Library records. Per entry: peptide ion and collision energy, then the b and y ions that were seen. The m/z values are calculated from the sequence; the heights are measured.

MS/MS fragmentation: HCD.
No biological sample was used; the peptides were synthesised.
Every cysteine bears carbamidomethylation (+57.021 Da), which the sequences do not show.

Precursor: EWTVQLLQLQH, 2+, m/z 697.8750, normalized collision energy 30
156.077	61	y1
284.135	31	y2
316.129	48	b2
397.219	67	y3
417.177	38	b3
440.256	8	y7(2+)
516.245	6	b4
525.278	52	y4
633.354	3	y10(2+)
638.362	100	y5
644.304	7	b5
751.446	82	y6
757.388	9	b6
879.505	80	y7
978.573	53	y8
1079.621	62	y9

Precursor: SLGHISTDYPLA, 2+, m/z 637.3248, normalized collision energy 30
201.123	4	b2
203.139	7	y2
300.192	71	y3
395.204	12	b4
406.201	6	b8(2+)
463.255	5	y4
487.733	11	b9(2+)
508.288	16	b5
536.259	21	b10(2+)
592.801	1	b11(2+)
595.320	5	b6
696.367	3	b7
811.394	43	b8
974.458	100	b9

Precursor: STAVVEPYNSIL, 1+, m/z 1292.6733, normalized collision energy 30
260.124	29	b3
359.193	76	b4
458.261	23	b5
587.304	17	b6
706.377	100	y6
835.420	11	y7

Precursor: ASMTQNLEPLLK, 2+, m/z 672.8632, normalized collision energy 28
147.113	18	y1
159.076	7	b2
260.197	16	y2
290.117	4	b3
373.281	3	y3
391.165	14	b4
470.334	100	y4
477.785	6	y8(2+)
519.223	3	b5
528.308	9	y9(2+)
593.829	7	y10(2+)
599.376	32	y5
633.266	2	b6
637.345	2	y11(2+)
712.460	26	y6
746.350	6	b7
826.503	66	y7
875.393	5	b8
954.562	41	y8
1055.609	52	y9
1085.530	2	b10
1186.650	8	y10
1198.614	1	b11

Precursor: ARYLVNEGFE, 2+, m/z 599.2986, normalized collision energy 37
148.060	64	y1
228.146	13	b2
295.129	29	y2
391.209	8	b3
423.727	2	b7(2+)
504.293	32	b4
603.361	45	b5
717.404	45	b6
846.447	37	b7
903.468	100	b8
1050.537	5	b9

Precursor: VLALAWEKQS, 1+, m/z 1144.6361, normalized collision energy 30
213.160	33	b2
234.108	19	y2
284.197	100	b3
362.203	83	y3
397.281	44	b4
468.318	76	b5
491.246	40	y4
654.397	52	b6
677.325	54	y5
748.362	31	y6
783.440	53	b7
861.446	11	y7
911.535	12	b8
932.484	13	y8
1039.594	65	b9
1045.568	3	y9

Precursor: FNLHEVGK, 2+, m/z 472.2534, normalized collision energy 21
147.113	13	y1
204.134	34	y2
262.119	100	b2
285.156	2	y5(2+)
303.203	24	y3
341.698	17	y6(2+)
375.203	16	b3
398.719	55	y7(2+)
432.245	27	y4
512.262	15	b4
569.304	74	y5
641.304	21	b5
682.388	85	y6
740.373	26	b6
796.431	21	y7
797.394	19	b7

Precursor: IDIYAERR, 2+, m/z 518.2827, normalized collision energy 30
175.119	16	y1
229.118	9	b2
266.154	1	y4(2+)
331.220	14	y2
342.202	5	b3
347.685	4	y5(2+)
404.227	100	y6(2+)
460.263	2	y3
461.741	7	y7(2+)
531.300	5	y4
694.363	6	y5
705.345	1	b6
807.447	2	y6
861.446	4	b7
922.474	3	y7

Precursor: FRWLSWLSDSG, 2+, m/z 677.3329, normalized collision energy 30
163.071	84	y2
278.098	16	y3
304.177	14	b2
365.130	19	y4
438.729	9	b6(2+)
478.214	11	y5
490.256	8	b3
495.271	6	b7(2+)
538.787	8	b8(2+)
603.340	41	b4
690.372	45	b5
876.452	100	b6
989.536	92	b7
1076.568	35	b8
1191.595	44	b9

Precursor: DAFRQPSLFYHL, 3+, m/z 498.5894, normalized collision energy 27
132.102	23	y1
187.071	28	b2
269.161	33	y2
309.653	8	b5(2+)
432.224	18	y3
438.734	14	y7(2+)
579.293	38	y4
580.814	13	y9(2+)
618.299	37	b5
654.348	100	y10(2+)
689.867	10	y11(2+)
692.377	31	y5
779.409	15	y6
876.461	15	y7

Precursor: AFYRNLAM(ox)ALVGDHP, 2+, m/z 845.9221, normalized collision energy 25
253.130	14	y2
425.178	14	y4
765.404	7	b6
788.390	100	b14(2+)
1266.666	14	b11
1438.715	14	b13